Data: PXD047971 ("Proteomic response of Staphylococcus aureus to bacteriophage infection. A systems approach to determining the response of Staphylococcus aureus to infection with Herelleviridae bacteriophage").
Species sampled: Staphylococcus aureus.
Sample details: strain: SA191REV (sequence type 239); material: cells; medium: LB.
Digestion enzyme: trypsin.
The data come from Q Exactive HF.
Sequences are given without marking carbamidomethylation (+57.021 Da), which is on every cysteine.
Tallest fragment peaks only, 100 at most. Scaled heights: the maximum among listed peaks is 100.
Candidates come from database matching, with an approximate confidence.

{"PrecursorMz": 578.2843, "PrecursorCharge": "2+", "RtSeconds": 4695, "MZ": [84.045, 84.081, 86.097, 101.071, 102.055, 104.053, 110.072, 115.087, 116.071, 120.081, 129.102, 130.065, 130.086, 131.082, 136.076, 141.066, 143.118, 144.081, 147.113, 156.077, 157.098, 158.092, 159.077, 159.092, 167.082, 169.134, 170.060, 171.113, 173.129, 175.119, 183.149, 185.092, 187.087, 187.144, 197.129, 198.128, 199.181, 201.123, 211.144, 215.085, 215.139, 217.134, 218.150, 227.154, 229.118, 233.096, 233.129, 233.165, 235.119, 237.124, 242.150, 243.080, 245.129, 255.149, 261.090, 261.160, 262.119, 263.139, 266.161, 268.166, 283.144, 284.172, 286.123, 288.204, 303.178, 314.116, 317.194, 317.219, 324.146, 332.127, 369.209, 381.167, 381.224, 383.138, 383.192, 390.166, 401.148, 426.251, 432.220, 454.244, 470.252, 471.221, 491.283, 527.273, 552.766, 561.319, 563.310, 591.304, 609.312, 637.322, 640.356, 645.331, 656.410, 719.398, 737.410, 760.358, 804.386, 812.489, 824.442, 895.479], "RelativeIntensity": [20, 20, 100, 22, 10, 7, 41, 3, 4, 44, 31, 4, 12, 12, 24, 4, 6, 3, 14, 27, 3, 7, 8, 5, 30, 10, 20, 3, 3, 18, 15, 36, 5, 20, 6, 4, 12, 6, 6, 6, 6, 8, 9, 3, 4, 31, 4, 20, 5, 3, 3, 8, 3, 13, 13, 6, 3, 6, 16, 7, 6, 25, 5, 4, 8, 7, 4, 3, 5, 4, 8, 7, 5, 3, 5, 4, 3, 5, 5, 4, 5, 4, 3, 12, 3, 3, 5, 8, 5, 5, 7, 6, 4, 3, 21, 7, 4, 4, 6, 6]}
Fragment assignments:
ion	m/z
y_1	147.113
y_2	284.172
y_3	470.252
y_4	527.273
y_5	640.356
y_6	737.410
y_6 2+	369.209
y_7	824.442
y_8	895.479
b_2	261.090
b_3	332.127
y_1-H2O	129.102
y_1-NH3	130.086
y_2-H2O	266.161
b_2-H2O	243.080
b_3-H2O	314.116
b_4-H2O	401.148
a_1	102.055
a_2	233.096
int. PLG	268.166
int. GWH	381.167
int. PLGW	454.244
int. PLGWH	591.304
imm. E-H2O	84.045
imm. K-NH3	84.081
imm. L/I	86.097
imm. M	104.053
imm. H	110.072
imm. W	159.092
Sequences that fit:
1. EMASPLGWHK - 0.99
Mods: none
Elemental formula: C52H78N14O14S
Calculated mass: 1154.5543 Da
Cleavages seen: 8 of 9
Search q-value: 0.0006
Protein match: Transketolase (tkt, P66962)
Peptide ends: one end was not made by the enzyme
Order taken from the database: E1-M2